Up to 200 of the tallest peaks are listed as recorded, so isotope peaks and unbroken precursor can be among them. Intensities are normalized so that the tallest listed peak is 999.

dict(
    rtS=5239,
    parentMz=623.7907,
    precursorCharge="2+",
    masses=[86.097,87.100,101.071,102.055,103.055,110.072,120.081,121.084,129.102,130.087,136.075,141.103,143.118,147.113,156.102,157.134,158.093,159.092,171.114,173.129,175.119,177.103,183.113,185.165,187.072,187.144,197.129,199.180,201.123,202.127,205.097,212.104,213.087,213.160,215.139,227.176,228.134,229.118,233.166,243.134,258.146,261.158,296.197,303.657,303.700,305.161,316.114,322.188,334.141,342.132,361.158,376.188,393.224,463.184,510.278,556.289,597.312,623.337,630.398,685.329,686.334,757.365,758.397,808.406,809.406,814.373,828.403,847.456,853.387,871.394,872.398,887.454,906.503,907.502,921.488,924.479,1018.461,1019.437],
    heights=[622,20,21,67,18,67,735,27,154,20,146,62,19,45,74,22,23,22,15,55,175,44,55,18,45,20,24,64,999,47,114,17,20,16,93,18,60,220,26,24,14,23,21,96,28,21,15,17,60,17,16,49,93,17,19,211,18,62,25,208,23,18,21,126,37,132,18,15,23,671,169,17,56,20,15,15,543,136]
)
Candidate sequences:
#1 DIFGEEYAFR - very strong
Modified residues: none | Formula: C58H79N13O18 | Precursor mass error: +0.2 ppm | Intensity explained: 75% | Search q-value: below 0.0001 | Source protein: DNA polymerase III PolC-type (polC, Q8DWE0) | Taxon: Streptococcus mutans
Ions assigned:
86.097	imm L/I
87.100	imm L/I 13C
102.055	imm E
120.081	imm F
121.084	imm F 13C
136.075	imm Y
158.093	y(1)-NH3
175.119	y(1)
177.103	int FG-CO
187.072	int GE
201.123	a(2)
202.127	a(2) 13C
205.097	int FG
229.118	b(2)
233.166	int IF-CO
261.158	int IF
305.161	y(2)-NH3
316.114	int GEE
322.188	y(2)
334.141	int FGE
376.188	b(3)
393.224	y(3)
463.184	int FGEE
556.289	y(4)
685.329	y(5)
686.334	y(5) 13C
814.373	y(6)
853.387	y(7)-H2O
871.394	y(7)
872.398	y(7) 13C
1018.461	y(8)

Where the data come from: organism=Streptococcus mutans serotype C. Sample conditions: material: cytoplasmic membrane; medium: Terleckyj defined medium; genotype: wild type. The proteins underwent trypsin digestion. MS used: Q Exactive HF.